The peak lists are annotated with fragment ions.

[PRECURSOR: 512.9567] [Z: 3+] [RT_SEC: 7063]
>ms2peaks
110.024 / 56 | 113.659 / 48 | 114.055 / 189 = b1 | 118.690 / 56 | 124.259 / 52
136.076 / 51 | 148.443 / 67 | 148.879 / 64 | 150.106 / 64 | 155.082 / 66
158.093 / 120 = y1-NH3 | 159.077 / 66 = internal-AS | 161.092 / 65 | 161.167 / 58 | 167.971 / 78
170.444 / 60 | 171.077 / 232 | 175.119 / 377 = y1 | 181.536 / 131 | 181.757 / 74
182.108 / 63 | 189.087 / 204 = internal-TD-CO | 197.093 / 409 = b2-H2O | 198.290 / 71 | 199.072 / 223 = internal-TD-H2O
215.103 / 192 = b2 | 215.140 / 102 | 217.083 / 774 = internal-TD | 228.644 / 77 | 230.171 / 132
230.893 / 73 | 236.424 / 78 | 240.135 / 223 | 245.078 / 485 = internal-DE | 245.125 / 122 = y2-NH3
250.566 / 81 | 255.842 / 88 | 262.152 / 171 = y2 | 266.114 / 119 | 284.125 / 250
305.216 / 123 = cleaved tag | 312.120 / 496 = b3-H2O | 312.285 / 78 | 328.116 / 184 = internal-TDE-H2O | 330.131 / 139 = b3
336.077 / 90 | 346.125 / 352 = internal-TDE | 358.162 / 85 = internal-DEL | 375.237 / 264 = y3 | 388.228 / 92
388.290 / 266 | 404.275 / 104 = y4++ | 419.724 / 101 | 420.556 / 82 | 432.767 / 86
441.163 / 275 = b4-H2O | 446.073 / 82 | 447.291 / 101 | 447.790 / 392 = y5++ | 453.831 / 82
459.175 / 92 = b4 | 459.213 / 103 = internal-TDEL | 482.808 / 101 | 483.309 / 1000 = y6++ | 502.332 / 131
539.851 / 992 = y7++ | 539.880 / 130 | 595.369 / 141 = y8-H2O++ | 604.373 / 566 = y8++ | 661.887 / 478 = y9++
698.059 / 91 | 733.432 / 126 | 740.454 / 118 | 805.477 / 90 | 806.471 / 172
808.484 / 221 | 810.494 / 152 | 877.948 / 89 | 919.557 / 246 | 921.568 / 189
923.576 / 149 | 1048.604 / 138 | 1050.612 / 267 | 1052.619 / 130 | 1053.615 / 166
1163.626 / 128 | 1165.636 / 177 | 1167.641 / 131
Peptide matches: {"(ac)-ATDELASK(tmtpro)LSR": "99%"}
Modifications: acetylation on the N-terminus and a TMTpro tag on K8
Mass error: +0.2 ppm
Bonds covered: 10 of 10
Source protein: EF-hand domain-containing protein D2 (Efhd2, Q9D8Y0)
Location: 2-12
Protein's organism: Mus musculus
Observed mass: 1535.848 Da
Order taken from the database: none

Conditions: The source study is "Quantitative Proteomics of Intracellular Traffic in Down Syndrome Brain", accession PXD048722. Material from Mus musculus was analysed. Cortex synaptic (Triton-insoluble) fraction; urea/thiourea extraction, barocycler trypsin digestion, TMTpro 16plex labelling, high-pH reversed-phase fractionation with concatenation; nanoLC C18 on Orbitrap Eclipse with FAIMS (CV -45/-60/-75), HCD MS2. Sample conditions: strain: Ts65Dn x B6C3F1 offspring; material: cerebral cortex synaptic fraction; extract: Triton-insoluble synaptic fraction. Digest: trypsin.